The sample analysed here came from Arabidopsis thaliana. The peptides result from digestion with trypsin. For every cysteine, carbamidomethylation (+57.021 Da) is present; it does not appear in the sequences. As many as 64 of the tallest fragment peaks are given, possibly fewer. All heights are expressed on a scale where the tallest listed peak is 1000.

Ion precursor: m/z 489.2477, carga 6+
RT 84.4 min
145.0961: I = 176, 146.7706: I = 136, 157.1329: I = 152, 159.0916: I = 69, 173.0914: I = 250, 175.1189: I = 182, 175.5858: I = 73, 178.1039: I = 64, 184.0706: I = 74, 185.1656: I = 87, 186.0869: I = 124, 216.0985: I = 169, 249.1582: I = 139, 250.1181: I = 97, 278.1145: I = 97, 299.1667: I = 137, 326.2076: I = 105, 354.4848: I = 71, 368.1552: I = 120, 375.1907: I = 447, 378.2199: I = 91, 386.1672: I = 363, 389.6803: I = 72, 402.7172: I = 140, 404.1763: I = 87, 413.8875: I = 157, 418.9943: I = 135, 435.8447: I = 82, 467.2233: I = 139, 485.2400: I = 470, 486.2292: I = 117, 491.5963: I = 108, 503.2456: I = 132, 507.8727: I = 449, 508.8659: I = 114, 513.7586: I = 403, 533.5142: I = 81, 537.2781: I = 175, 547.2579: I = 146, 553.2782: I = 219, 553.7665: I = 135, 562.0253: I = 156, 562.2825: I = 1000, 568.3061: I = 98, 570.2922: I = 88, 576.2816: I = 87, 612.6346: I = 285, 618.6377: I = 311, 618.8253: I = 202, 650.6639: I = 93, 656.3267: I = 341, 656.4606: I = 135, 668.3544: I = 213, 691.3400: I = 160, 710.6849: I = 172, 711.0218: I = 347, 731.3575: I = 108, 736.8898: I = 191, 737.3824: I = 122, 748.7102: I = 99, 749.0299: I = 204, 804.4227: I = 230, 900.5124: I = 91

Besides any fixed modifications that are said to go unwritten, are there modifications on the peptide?
None to report.

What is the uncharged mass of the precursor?
2929.443 Da. Working: subtract the proton mass 1.00728 from the m/z, then multiply by 6.

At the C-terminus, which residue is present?
Arginine, i.e. R.

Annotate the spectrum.
175.1189 y1 +R | 299.1667 y4 2+ +EHR | 485.2400 y8 2+ | 513.7586 y9 2+ +G | 562.2825 y10 2+ +P | 375.1907 y10 3+ | 618.8253 y11 2+ +L | 668.3544 y12 2+ +V | 736.8898 y13 2+ +H | 491.5963 y13 3+ | 537.2781 y14 3+ +H | 618.6377 y16 3+ +ED | 656.3267 y17 3+ +I | 710.6849 y18 3+ +Y | 748.7102 y19 3+ +N | 216.0985 b2 +TN | 404.1763 b4 +ST | 503.2456 b5 +V | 553.2782 y10-H2O 2+ | 553.7665 y10-NH3 2+ | 386.1672 b4-H2O | 186.0869 int AN | 250.1181 int NY-CO | 278.1145 int NY | 711.0218 y18 3+ isotope

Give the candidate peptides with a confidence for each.
1) TNSTVLANYIEDHHVLPGSGIDEHRR [very strong]

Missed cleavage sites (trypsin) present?
Cleavage did not occur after R25; the total is 1.